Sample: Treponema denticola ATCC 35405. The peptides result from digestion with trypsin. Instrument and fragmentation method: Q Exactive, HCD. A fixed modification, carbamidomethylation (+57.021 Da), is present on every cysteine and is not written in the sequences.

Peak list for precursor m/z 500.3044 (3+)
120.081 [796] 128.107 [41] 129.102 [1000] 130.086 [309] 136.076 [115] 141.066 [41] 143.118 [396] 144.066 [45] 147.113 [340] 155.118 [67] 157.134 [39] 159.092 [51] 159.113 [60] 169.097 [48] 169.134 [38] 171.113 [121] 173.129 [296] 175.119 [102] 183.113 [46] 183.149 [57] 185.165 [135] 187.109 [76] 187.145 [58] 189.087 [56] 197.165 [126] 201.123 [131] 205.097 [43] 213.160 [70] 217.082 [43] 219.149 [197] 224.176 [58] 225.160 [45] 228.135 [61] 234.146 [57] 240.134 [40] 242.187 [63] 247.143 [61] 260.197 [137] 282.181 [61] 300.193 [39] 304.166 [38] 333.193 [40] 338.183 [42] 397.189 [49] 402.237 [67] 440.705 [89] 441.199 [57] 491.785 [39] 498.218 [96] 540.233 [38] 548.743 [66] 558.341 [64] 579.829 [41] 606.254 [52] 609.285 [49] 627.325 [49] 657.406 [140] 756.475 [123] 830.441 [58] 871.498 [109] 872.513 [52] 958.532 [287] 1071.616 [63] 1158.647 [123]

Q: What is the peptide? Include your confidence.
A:
* KLVSLSDVVRPASK [very high, 99%]

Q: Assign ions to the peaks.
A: 147.113 y1, 234.146 y2, 402.237 y4, 558.341 y5, 657.406 y6, 756.475 y7, 871.498 y8, 958.532 y9, 1071.616 y10, 1158.647 y11, 579.829 y11++, 242.187 b2, 129.102 y1-H2O, 130.086 y1-NH3, 224.176 b2-H2O, 225.160 b2-NH3, 282.181 int LVS-H2O, 300.193 int LVS

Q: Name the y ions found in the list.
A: y1, y2, y4, y5, y6, y7, y8, y9, y10 and y11.

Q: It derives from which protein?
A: Conserved domain protein (TDE_0098, Q73RJ0), residues 148 to 161.

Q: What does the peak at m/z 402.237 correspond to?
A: The peak at m/z 402.237 is the ion y4, which here means the last 4 residues (PASK), charge 1+.